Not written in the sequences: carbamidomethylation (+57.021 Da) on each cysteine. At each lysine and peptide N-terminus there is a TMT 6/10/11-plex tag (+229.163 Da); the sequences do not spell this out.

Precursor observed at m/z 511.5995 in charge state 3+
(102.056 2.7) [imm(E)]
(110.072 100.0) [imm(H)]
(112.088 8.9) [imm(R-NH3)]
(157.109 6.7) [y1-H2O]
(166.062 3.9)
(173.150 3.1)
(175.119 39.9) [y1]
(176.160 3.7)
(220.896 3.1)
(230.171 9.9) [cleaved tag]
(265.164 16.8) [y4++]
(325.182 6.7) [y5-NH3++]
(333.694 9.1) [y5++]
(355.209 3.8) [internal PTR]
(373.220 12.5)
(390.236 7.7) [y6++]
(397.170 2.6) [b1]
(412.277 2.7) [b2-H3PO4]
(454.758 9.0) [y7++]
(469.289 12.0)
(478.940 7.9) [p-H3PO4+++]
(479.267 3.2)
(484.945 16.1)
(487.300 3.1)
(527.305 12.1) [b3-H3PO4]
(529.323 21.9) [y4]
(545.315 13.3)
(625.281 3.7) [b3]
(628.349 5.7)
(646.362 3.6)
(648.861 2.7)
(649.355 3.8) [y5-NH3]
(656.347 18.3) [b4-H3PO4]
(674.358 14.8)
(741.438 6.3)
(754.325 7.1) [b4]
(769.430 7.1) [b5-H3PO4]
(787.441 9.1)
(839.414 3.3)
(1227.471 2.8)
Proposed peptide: S(ph)LDEIHPTRR [99%]
Formula: C59[13C]4H107N19[15N]O22P
Matched intensity: 72%
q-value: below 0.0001
Species: Mus musculus
Stretches of unproven order: L2-D3, P7-R9

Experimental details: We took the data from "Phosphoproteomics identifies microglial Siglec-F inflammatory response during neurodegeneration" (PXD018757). Derived from Mus musculus. Experimental condition: method: TMT labelled, phosphopeptide enrichment, LC-MS/MS. Protein cleavage by trypsin. Fragmented using HCD.